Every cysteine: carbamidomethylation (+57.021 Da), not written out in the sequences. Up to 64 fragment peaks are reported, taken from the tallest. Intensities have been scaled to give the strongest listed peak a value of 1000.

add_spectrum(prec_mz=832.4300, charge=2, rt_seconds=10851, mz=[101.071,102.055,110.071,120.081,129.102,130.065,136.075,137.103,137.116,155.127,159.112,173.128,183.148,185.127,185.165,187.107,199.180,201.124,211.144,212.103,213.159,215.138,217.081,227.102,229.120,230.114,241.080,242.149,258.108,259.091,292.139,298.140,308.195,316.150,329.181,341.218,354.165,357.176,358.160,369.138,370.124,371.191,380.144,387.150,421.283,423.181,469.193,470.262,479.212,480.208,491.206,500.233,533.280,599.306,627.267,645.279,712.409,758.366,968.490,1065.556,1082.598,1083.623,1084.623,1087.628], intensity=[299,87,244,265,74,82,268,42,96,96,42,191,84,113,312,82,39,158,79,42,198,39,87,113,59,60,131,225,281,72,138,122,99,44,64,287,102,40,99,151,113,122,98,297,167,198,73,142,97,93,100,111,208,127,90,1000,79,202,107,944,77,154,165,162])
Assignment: VLQEEPPLLPGHMGF, probability 99%
Elemental formula: C77H118N18O21S
Monoisotopic mass: 1662.8440 Da
Precursor mass error: +0.9 ppm
Intensity explained: 68%
Measured neutral mass: 1662.845 Da
Peak assignments: 101.071 [Q immonium], 102.055 [E immonium], 110.071 [H immonium], 120.081 [F immonium], 183.148 [int. PL-CO], 185.165 [a_2], 211.144 [int. PL], 213.159 [b_2], 227.102 [int. EP], 230.114 [int. QE-CO], 241.080 [int. EE-H2O], 242.149 [int. LQ], 258.108 [int. QE], 259.091 [int. EE], 292.139 [int. PGH], 308.195 [int. PPL], 341.218 [b_3], 369.138 [int. QEE-H2O], 371.191 [int. LQE], 387.150 [int. QEE], 421.283 [int. PPLL], 423.181 [int. PGHM], 470.262 [b_4], 491.206 [y_4], 500.233 [int. LQEE], 533.280 [y_10++], 599.306 [b_5], 645.279 [y_6], 758.366 [y_7], 968.490 [y_9], 1065.556 [y_10]

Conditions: Source organism: Homo sapiens. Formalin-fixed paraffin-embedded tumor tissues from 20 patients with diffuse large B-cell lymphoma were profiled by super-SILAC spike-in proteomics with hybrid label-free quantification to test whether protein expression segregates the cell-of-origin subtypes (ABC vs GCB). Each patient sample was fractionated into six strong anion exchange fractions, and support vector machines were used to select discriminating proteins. The sample: material: formalin-fixed paraffin-embedded tumor tissue; clinical group: diffuse large B-cell lymphoma; mixed: patient tumor and super-SILAC cell line standard; extract: tryptic peptides, strong anion exchange fractionation. Fragmentation: HCD.